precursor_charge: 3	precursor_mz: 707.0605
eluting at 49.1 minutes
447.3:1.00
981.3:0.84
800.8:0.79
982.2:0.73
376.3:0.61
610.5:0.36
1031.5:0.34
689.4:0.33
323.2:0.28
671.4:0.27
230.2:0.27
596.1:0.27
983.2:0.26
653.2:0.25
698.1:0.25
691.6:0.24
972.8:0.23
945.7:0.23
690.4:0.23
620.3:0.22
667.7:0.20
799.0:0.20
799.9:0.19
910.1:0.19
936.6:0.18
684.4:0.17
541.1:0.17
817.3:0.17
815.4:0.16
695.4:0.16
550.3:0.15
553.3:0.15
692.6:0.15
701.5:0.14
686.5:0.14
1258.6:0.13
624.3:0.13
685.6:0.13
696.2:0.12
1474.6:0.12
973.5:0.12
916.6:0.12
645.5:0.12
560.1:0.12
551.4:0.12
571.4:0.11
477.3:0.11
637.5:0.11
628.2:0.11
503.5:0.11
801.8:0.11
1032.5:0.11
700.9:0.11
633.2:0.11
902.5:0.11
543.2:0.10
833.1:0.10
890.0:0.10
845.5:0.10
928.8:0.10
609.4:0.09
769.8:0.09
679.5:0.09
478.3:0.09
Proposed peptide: (tmt)-ANAGE(me)ESVMNLDK(tmt)LR
Reliability: 0.80
Also possible: (tmt)-ANAGEE(me)SVMNLDK(tmt)LR - 0.05
Positional isomers that this scan does not fully resolve.
Organism: Mus musculus
Peaks accounted for for the first candidate: y3 (645.5), y3^2 (323.2), y7^2 (560.1), y8^2 (609.4), y9^2 (653.2), y12^2 (817.3), y14^2 (910.1), b4 (543.2), b5 (686.5), b6 (815.4), b7 (902.5), b10^2 (624.3), b12 (1474.6), b13^2 (916.6), b11-18^2 (671.4)

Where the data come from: Material from Mus musculus was analysed. Cleaved with trypsin. MS instrument: LTQ Orbitrap Velos | fragmentation: CID. Expect fragment mass errors of up to 0.5 m/z.